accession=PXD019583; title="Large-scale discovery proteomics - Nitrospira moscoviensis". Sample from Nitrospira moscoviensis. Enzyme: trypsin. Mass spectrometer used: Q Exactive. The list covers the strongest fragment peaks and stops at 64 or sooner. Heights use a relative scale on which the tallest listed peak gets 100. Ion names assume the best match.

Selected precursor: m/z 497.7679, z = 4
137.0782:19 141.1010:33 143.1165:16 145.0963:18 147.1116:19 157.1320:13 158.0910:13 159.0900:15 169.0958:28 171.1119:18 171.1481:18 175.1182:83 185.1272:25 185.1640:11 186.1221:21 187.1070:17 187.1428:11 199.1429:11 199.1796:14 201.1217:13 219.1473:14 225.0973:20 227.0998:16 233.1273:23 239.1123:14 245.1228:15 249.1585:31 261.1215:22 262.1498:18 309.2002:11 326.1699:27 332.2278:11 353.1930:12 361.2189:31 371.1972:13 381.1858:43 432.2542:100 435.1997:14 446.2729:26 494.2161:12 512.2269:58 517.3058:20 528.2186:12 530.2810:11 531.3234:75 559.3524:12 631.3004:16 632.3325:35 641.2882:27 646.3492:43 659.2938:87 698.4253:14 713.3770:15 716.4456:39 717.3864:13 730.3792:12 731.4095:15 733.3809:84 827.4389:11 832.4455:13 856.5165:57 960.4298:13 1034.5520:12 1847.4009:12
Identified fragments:
a2 141.1010
y1 147.1116
b2 169.0958
y3 332.2278
y5 517.3058
y6 632.3325
y10 1034.5520
Peptide call: APYTAVLTHGFVVDGQGKK
How sure: very likely
Calculated monoisotopic mass: 1987.0527 Da | Mass error: -5.1 ppm | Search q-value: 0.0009 | Species: Nitrospira moscoviensis | Precursor neutral mass: 1987.042 Da | Order taken from the database: A1-P2, Y3-H9, G10-V13, G15-Q16, G17-K18